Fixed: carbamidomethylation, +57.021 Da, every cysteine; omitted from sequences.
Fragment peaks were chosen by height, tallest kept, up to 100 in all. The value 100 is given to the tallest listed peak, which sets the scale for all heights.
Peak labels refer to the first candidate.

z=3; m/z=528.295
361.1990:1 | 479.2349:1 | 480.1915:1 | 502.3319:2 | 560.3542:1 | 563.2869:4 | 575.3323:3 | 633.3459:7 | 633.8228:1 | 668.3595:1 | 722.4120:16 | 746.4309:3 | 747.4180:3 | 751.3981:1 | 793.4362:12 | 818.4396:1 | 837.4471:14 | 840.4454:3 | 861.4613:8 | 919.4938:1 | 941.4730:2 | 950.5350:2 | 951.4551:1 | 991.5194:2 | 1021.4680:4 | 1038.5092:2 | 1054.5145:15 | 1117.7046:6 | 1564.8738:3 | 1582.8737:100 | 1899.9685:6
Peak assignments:
- y3, 502.3319
- b5, 633.3459
- y5, 722.4120
- b6, 746.4309
- y6, 837.4471
- b7, 861.4613
- y7, 950.5350
- parent, 1582.8737
Suggested sequence: HRPELIDYGK(hib)LR
Est. probability: 0.40
Next best: none in contention
Precursor neutral mass: 1581.863 Da

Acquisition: The origin of the sample is Mus musculus. Recorded for this sample: material: kidney. enzyme=trypsin. Source instrument: timsTOF Pro. The software merged each recognised isotope cluster into one peak at charge 1.